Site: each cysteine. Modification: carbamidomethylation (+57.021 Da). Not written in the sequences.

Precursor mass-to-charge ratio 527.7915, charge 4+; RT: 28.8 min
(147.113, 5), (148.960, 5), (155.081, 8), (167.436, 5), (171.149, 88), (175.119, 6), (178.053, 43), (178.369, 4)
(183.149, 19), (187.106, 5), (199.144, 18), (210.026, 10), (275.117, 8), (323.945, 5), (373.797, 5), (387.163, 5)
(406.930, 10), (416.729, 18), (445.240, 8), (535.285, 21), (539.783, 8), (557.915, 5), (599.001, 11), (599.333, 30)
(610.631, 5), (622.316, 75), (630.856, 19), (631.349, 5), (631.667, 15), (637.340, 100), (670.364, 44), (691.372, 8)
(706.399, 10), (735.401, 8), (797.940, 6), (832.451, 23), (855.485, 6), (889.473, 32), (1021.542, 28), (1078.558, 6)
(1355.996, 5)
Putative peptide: VVDSLGRPID(-h2o)GKGPISSTATR [0.80]; or none of these [0.20]
Assigned peaks:
637.34  y19 3+
171.15  a2
622.32  y6
670.36  y20 3+
889.47  y9
832.45  y8
535.29  y5
416.73  y8 2+
199.14  b2
599.00  y18 3+
735.40  y7
155.08  internal-GP
691.37  y14 2+
445.24  y9 2+
175.12  y1
797.94  y16 2+

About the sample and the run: Organism of origin: Synechocystis sp. PCC 6803 substr. GT-I. Recorded for this sample: strain: PCC 6803 substrain GT-I; material: cells; medium: BG-11; setting: turbidostat photobioreactor, artificial day-night light regime, 7% CO2. The proteins were cleaved with trypsin. How were the spectra acquired? On Q Exactive HF, using HCD.